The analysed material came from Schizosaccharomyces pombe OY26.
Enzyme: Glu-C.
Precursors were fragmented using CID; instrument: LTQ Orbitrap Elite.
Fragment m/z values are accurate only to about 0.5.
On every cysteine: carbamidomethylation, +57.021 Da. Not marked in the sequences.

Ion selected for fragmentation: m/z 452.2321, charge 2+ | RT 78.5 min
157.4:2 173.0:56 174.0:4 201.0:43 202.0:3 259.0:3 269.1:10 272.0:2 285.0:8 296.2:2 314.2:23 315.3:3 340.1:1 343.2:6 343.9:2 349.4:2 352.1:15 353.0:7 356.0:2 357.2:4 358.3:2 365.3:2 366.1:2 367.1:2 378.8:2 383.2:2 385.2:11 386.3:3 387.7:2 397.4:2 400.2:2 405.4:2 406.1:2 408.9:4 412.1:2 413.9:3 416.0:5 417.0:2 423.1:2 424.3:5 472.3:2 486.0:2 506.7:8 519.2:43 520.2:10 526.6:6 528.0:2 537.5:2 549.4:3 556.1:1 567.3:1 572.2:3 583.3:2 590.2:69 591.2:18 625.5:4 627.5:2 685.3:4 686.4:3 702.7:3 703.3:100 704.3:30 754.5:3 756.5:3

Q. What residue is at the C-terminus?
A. Glutamate (E)

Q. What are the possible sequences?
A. SLLASFHE (99%)

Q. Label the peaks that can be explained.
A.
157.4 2 ?
173.0 56 a2+
174.0 4 ?
201.0 43 b2+
202.0 3 ?
259.0 3 ?
269.1 10 ?
272.0 2 ?
285.0 8 y2+
296.2 2 ?
314.2 23 b3+
315.3 3 ?
340.1 1 ?
343.2 6 ?
343.9 2 ?
349.4 2 ?
352.1 15 y6++
353.0 7 ?
356.0 2 ?
357.2 4 a4+
358.3 2 ?
365.3 2 ?
366.1 2 ?
367.1 2 ?
378.8 2 ?
383.2 2 ?
385.2 11 b4+
386.3 3 b4+ M+1
387.7 2 ?
397.4 2 ?
400.2 2 ?
405.4 2 ?
406.1 2 ?
408.9 4 ?
412.1 2 ?
413.9 3 ?
416.0 5 ?
417.0 2 ?
423.1 2 ?
424.3 5 ?
472.3 2 b5+
486.0 2 ?
506.7 8 ?
519.2 43 y4+
520.2 10 y4+ M+1
526.6 6 ?
528.0 2 ?
537.5 2 ?
549.4 3 ?
556.1 1 ?
567.3 1 ?
572.2 3 y5-H2O+
583.3 2 ?
590.2 69 y5+
591.2 18 y5+ M+1
625.5 4 ?
627.5 2 ?
685.3 4 y6-H2O+
686.4 3 ?
702.7 3 ?
703.3 100 y6+
704.3 30 y6+ M+1
754.5 3 ?
756.5 3 b7+

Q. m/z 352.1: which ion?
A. The peak at m/z 352.1 belongs to y6++, i.e. the last 6 residues (LASFHE), charge 2+.

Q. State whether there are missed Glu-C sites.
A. No missed sites.